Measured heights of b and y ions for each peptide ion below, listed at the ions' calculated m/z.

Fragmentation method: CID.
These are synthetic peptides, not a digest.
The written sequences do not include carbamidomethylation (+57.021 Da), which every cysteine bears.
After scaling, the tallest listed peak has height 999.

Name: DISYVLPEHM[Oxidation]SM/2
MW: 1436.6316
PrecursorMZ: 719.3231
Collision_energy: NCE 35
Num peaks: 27
229.118 15 b2+
237.090 3 y2+
316.150 15 b3+
374.144 4 y6++
384.126 6 y3+
430.686 2 y7++
479.214 41 b4+
480.220 8 y8++
521.185 33 y4+
561.752 45 y9++
578.282 253 b5+
601.282 5 b10++
605.268 119 y10++
644.798 72 b11++
650.227 12 y5+
661.810 7 y11++
691.366 449 b6+
747.280 999 y6+
788.419 8 b7+
860.364 375 y7+
917.461 10 b8+
959.432 135 y8+
1054.520 7 b9+
1122.496 30 y9+
1201.556 10 b10+
1209.528 41 y10+
1288.588 9 b11+

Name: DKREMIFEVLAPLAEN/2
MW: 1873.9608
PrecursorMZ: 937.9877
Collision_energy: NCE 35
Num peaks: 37
262.103 1 y2+
333.140 10 y3+
400.230 4 b3+
446.225 5 y4+
525.258 20 b8++
529.273 9 b4+
543.277 425 y5+
574.792 8 b9++
614.314 159 y6+
631.334 12 b10++
660.313 26 b5+
666.853 48 b11++
715.379 82 b12++
727.398 35 y7+
771.921 102 b13++
773.397 105 b6+
807.440 84 b14++
816.427 10 y14++
826.467 30 y8+
871.961 270 b15++
880.474 123 y15++
920.466 143 b7+
955.509 7 y9+
1049.508 119 b8+
1102.578 26 y10+
1148.577 201 b9+
1215.662 5 y11+
1261.661 385 b10+
1332.698 999 b11+
1346.702 1 y12+
1429.751 6 b12+
1475.745 2 y13+
1542.835 12 b13+
1613.872 7 b14+
1631.846 25 y14+
1742.915 1 b15+
1759.941 1 y15+

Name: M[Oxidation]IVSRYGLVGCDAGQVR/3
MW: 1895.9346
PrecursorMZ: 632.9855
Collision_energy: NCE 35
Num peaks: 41
230.137 5 y4++
261.127 70 b2+
274.187 44 y2+
302.168 6 b5++
323.169 5 y6++
360.195 88 b3+
383.699 12 b6++
402.246 31 y3+
403.185 99 y7++
412.210 49 b7++
431.695 149 y8++
447.227 24 b4+
459.267 211 y4+
468.752 161 b8++
481.230 164 y9++
518.286 231 b9++
530.305 191 y5+
537.772 65 y10++
546.797 167 b10++
566.282 41 y11++
603.328 72 b5+
626.812 91 b11++
645.331 202 y6+
647.814 53 y12++
684.326 132 b12++
748.355 45 b14++
766.392 47 b6+
805.362 201 y7+
812.385 136 b15++
818.915 999 y15++
823.413 59 b7+
862.384 838 y8+
875.457 49 y16++
936.497 261 b8+
961.452 83 y9+
1035.566 148 b9+
1074.536 4 y10+
1092.587 45 b10+
1131.557 6 y11+
1252.618 3 b11+
1294.621 3 y12+

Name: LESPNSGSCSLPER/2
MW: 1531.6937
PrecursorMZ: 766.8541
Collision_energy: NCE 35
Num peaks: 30
243.134 21 b2+
304.162 7 y2+
330.166 30 b3+
401.214 518 y3+
424.700 1 y7++
427.219 4 b4+
496.727 5 y9++
514.298 57 y4+
541.262 14 b5+
553.748 22 y10++
601.330 60 y5+
602.275 650 y11++
628.294 57 b6+
645.791 999 y12++
685.315 14 b7+
710.312 18 y13++
761.361 40 y6+
772.347 1 b8+
848.393 57 y7+
905.415 115 y8+
932.378 19 b9+
992.447 104 y9+
1019.410 22 b10+
1106.490 32 y10+
1132.494 271 b11+
1203.542 104 y11+
1229.547 4 b12+
1290.574 87 y12+
1358.589 21 b13+
1419.617 1 y13+

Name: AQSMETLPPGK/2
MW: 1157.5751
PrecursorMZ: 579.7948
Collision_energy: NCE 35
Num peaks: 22
200.103 66 b2+
204.134 5 y2+
256.166 1 y5++
287.135 26 b3+
301.187 44 y3+
371.211 2 y7++
398.240 999 y4+
418.175 13 b4+
436.731 4 y8++
480.247 13 y9++
511.324 44 y5+
544.276 52 y10++
547.218 86 b5+
612.372 44 y6+
648.266 26 b6+
741.414 75 y7+
761.350 556 b7+
858.403 32 b8+
872.455 66 y8+
955.455 9 b9+
959.487 383 y9+
1012.477 12 b10+

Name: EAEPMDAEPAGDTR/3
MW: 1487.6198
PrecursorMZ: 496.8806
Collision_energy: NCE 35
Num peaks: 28
175.119 6 y1+
196.100 1 y3++
201.087 24 b2+
224.611 1 y4++
260.130 1 y5++
276.167 9 y2+
308.656 999 y6++
330.130 26 b3+
373.177 72 y7++
391.194 31 y3+
408.696 49 y8++
427.182 17 b4+
448.215 157 y4+
466.209 64 y9++
519.252 56 y5+
531.730 32 y10++
558.223 29 b5+
580.256 642 y11++
616.305 429 y6+
644.777 25 y12++
673.250 62 b6+
680.296 1 y13++
744.287 78 b7+
745.348 39 y7+
816.385 2 y8+
873.329 263 b8+
931.412 2 y9+
1098.441 1 b11+

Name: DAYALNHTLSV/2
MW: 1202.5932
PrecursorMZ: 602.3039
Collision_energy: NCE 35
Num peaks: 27
187.071 32 b2+
205.118 350 y2+
318.202 18 y3+
335.680 1 y6++
350.135 78 b3+
392.222 3 y7++
393.182 4 b7++
419.250 27 y4+
421.172 78 b4+
427.740 2 y8++
443.706 15 b8++
500.248 124 b9++
509.272 183 y9++
534.256 213 b5+
543.764 739 b10++
544.790 13 y10++
556.309 35 y5+
648.299 16 b6+
670.352 121 y6+
783.436 109 y7+
785.358 43 b7+
854.473 114 y8+
886.405 55 b8+
999.489 999 b9+
1017.536 17 y9+
1086.521 135 b10+
1088.573 1 y10+